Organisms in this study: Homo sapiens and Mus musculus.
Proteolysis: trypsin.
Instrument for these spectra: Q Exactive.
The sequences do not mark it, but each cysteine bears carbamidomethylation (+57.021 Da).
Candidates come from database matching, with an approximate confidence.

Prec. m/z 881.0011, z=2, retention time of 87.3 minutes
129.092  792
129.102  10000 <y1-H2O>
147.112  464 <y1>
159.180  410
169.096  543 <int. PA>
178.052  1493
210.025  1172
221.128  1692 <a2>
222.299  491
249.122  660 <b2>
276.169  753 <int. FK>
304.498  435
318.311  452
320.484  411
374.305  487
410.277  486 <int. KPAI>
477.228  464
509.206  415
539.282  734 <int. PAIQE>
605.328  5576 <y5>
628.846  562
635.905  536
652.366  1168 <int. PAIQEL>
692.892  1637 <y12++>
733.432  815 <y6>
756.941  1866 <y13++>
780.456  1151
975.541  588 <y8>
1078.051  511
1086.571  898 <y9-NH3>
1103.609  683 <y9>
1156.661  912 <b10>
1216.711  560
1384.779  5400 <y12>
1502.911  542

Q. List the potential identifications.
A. TFKPAIQELKPPTYK
Match probability: 99%

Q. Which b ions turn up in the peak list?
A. b2 and b10.

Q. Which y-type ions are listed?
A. y1, y5, y6, y8, y9, y12 and y13.

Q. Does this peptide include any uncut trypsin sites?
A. There are none.

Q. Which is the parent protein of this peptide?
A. Small ribosomal subunit protein mS22 (MRPS22, P82650, Homo sapiens), residues 90 to 104.